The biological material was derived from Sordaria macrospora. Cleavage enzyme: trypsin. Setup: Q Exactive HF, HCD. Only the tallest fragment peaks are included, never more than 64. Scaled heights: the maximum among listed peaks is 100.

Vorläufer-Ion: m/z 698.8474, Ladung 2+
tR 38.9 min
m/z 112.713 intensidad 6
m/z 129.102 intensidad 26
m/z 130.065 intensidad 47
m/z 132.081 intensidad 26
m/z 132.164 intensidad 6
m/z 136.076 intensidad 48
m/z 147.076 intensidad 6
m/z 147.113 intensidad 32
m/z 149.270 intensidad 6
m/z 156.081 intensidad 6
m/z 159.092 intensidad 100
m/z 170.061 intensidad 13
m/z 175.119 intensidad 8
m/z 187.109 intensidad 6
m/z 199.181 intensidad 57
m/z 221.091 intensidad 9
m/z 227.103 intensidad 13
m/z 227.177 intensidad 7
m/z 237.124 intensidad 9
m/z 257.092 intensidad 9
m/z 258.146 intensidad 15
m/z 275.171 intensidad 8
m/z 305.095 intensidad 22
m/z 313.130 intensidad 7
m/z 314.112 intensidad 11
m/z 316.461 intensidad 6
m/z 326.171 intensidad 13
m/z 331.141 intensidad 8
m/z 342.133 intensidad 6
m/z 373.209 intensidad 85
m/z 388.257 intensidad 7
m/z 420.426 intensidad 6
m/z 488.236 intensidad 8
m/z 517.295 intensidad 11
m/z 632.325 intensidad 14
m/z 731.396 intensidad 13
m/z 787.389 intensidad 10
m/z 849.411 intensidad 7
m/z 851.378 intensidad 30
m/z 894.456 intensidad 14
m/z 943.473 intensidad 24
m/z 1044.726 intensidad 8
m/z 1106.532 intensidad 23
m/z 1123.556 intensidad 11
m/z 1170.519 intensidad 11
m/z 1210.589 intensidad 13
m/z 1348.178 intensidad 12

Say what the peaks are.
m/z 147.113: y1
m/z 275.171: y2
m/z 388.257: y3
m/z 517.295: y4
m/z 632.325: y5
m/z 731.396: y6
m/z 894.456: y7
m/z 1123.556: y10
m/z 1210.589: y11
m/z 331.141: b3
m/z 129.102: y1-H2O
m/z 258.146: y2-NH3
m/z 1106.532: y10-NH3
m/z 313.130: b3-H2O
m/z 136.076: imm(Y)
m/z 159.092: imm(W)

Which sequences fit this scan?
WSGATYVDELQK
Match probability: 99%

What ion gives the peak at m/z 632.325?
Peak m/z 632.325 -> y5: the last 5 residues (DELQK), charge 1+.

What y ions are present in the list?
y1, y2, y3, y4, y5, y6, y7, y10 and y11.

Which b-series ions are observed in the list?
b3.